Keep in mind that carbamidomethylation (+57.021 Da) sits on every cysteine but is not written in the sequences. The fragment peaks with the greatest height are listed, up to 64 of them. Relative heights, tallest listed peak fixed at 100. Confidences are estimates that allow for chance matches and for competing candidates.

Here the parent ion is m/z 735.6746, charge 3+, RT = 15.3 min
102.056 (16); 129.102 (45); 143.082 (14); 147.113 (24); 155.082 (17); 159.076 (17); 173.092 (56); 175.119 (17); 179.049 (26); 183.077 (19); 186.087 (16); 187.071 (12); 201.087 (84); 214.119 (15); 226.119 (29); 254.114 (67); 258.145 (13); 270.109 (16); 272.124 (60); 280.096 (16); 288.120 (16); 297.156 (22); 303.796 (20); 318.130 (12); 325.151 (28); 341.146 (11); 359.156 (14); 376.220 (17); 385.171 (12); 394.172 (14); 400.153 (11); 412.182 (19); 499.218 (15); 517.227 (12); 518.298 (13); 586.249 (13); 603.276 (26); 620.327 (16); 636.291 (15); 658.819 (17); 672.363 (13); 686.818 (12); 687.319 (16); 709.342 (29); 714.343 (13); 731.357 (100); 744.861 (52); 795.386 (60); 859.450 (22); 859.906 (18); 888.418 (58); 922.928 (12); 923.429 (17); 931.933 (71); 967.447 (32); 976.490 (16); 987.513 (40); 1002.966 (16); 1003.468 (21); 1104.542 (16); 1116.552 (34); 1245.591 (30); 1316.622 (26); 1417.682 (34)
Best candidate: EAAASGETATAEEGAKPEETQK
Estimated confidence: very strong, 99%
Backbone bonds with an ion: 16 of 21
From protein: Failed axon connections homolog (LOC116292858, A0A6P8HM51)
Location: 362-383
Cleavage: one end was not made by the enzyme
Residues the ladder does not order: E1-A2, G14-A15, P17-E19, T20-Q21
Explained peaks:
a1: 102.056
y1-H2O: 129.102
int(AA): 143.082
y1: 147.113
int(AS): 159.076
a2: 173.092
b2-H2O: 183.077
int(GE): 187.071
b2: 201.087
int(AAA): 214.119
b3-H2O: 254.114
y2-NH3: 258.145
int(GET-H2O): 270.109
b3: 272.124
int(GET): 288.120
b4-H2O: 325.151
int(ETQ-H2O): 341.146
int(ETQ): 359.156
y3: 376.220
b5-H2O: 412.182
y12++: 658.819
y13++: 709.342
y6: 731.357
y14++: 744.861
y15++: 795.386
y7: 859.450
y16++: 859.906
y17++: 888.418
y18-H2O++: 922.928
y18-NH3++: 923.429
y18++: 931.933
y19++: 967.447
y9: 987.513
y20++: 1002.966
y20++ isotope: 1003.468
y10: 1116.552
y11: 1245.591
y12: 1316.622
y13: 1417.682

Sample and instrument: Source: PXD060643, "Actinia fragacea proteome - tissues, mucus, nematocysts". Sample origin: Actinia fragacea. Sample conditions: extract: SDT buffer protein extract, trypsin digest. The proteins were cleaved with trypsin. Acquisition details: instrument Q Exactive HF, fragmentation HCD.